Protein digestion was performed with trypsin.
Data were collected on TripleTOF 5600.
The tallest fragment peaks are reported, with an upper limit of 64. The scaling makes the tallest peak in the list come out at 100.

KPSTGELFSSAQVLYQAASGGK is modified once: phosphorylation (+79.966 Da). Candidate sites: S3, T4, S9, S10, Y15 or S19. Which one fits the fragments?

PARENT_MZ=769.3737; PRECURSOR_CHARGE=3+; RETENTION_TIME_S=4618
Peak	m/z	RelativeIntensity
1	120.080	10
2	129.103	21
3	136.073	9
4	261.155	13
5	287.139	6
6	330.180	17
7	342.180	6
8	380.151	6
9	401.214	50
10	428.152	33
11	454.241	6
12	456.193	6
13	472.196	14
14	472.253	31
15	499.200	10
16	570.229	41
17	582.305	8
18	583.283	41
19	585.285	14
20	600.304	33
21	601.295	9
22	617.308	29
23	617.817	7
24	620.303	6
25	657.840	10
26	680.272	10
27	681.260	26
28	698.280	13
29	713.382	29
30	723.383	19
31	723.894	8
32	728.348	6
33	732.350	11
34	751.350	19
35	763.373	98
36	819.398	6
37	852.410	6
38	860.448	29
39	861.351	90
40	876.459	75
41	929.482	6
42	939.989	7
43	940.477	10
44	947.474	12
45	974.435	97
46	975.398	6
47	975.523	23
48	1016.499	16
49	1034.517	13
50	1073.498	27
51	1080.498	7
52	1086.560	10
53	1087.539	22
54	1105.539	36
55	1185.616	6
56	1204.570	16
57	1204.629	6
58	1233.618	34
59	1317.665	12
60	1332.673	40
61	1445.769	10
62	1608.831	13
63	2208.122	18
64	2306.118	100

The modification is assigned to S19: KPSTGELFSSAQVLYQAAS[+79.9663]GGK. S19 accounts for y4 at 428.152, y6 at 570.229 and b15 at 1608.831, which Y15 cannot do. ion(s): y6 at 570.229, y8 at 861.351 and y9 at 974.435 | fits: S19 | does not fit: S10. Placement on S19 fits y6 at 570.229, y8 at 861.351 and y9 at 974.435; placement on S9 does not.

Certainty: secure
Fragment ions:
precursor 2306.118
precursor-H2O^3 763.373
y9 974.435
y8 861.351
y9-H3PO4 876.459
y5-H3PO4 401.214
b6-NH3 583.283
y6 570.229
b13 1332.673
b11 1105.539
b12 1233.618
y4 428.152
b6 600.304
y6-H3PO4 472.253
b7 713.382
b8 860.448
b12^2 617.308
y10 1073.498
y7-NH3 681.260
y10-H3PO4 975.523
b11-H2O 1087.539
y1-H2O 129.103
b14^2 723.383
y4-H3PO4 330.180
b10-H2O 1016.499
int. PSTGEL 585.285
b15 1608.831
b10 1034.517
y3 261.155
y7 698.280
b9 947.474
y5 499.200
b14 1445.769
b13-H2O^2 657.840
y7-H2O 680.272
imm. F 120.080
imm. Y 136.073
y11^2 601.295
b18^2 939.989
b21^2 1080.498
b9-H2O 929.482